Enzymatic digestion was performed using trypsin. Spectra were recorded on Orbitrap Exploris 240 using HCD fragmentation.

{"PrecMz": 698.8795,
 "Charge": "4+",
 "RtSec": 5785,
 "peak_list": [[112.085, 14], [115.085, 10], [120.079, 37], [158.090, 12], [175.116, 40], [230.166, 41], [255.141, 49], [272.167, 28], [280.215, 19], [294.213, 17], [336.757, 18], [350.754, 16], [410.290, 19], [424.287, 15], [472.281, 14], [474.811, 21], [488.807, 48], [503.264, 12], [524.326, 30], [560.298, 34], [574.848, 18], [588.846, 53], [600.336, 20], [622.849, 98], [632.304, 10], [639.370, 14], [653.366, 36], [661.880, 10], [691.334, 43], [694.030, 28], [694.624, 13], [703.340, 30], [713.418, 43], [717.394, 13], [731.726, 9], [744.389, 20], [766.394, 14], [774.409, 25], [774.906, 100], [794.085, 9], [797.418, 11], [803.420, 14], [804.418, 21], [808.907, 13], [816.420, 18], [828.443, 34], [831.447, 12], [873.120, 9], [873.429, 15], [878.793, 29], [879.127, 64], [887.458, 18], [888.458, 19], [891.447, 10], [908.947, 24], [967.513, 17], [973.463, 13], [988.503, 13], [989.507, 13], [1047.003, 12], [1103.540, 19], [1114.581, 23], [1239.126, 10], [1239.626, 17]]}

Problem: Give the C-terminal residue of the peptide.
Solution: Arginine (R).

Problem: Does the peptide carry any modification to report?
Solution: Yep: a TMT 6/10/11-plex tag on the N-terminus and a TMT 6/10/11-plex tag on K1.

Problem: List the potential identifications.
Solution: {"(tmt)-K(tmt)LFEAEEQDLFRDIQSLPR": 0.99}

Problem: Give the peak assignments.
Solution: {"R-NH3 immonium": 112.085, "F immonium": 120.079, "y1-NH3": 158.090, "y1": 175.116, "cleaved tag": 230.166, "y2-NH3": 255.141, "y2": 272.167, "b1++": 294.213, "b2++": 350.754, "b3++": 424.287, "y4": 472.281, "b4++": 488.807, "b5++": 524.326, "b6++": 588.846, "y5": 600.336, "y10++": 622.849, "b7++": 653.366, "b13+++": 694.030, "precursor-NH3++++": 694.624, "y6": 713.418, "b8++": 717.394, "b14+++": 731.726, "y12++": 744.389, "b9-NH3++": 766.394, "b15+++": 774.409, "b9++": 774.906, "b16+++": 803.420, "y13++": 808.907, "y7": 828.443, "b10++": 831.447, "y14++": 873.429, "y15++": 908.947, "y8-NH3": 967.513, "y16++": 973.463, "y17++": 1047.003, "y18++": 1103.540, "y9-NH3": 1114.581}
Probably mixed in: (tmt)-AVC(cam)MLSNTTAIAEAWAR, charge 3, m/z 698.69; its peaks: y4 503.264, b3 560.298, y5 632.304, b4 691.334, y6 703.340, b5 804.418, y7 816.420, y8 887.458, b6 891.447, y9 988.503